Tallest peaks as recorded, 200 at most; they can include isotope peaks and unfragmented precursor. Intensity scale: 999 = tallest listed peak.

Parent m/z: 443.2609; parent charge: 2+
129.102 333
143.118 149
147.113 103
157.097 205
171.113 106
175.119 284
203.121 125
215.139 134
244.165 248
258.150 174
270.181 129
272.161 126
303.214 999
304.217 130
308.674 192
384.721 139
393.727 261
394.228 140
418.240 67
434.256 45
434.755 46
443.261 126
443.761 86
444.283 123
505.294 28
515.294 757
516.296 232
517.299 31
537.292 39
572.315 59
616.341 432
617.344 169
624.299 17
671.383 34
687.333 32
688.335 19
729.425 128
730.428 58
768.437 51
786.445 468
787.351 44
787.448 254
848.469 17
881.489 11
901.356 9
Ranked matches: {"VGLTPDKR": "99%"}
Modifications: none
Elemental formula: C38H68N12O12
Error: -0.8 ppm
Matched intensity: 88%
Bond coverage: 7 of 7
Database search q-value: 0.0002
From protein: DNA topoisomerase 3-alpha (TOP3A, Q13472)
Residues: 551-558
Protein's organism: Homo sapiens
Observed mass: 884.507 Da
Peaks accounted for: 175.119 y1 | 303.214 y2 | 418.240 y3 | 515.294 y4 | 258.150 y4^2 | 616.341 y5 | 308.674 y5^2 | 729.425 y6 | 786.445 y7 | 393.727 y7^2 | 157.097 b2 | 270.181 b3 | 768.437 y7-H2O | 384.721 y7-H2O^2 | 129.102 a2 | 434.256 p-H2O^2 | 443.261 p^2 | 143.118 internal GL-CO | 171.113 internal GL | 215.139 internal LT | 272.161 internal GLT | 304.217 y2 M+1 | 394.228 y7^2 M+1 | 434.755 p-H2O^2 M+1 | 443.761 p^2 M+1 | 516.296 y4 M+1 | 517.299 y4 M+2 | 617.344 y5 M+1 | 730.428 y6 M+1 | 787.448 y7 M+1

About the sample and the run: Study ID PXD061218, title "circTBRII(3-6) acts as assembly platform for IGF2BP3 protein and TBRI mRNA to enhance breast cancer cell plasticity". Sample source (organism): Homo sapiens. The sample: strain: MDA-MB-231; material: cell lysate; extract: RNA pull-down with biotinylated antisense probe, on-bead tryptic digest. enzyme=trypsin. Spectra were acquired by HCD fragmentation; the instrument was Orbitrap Exploris 480.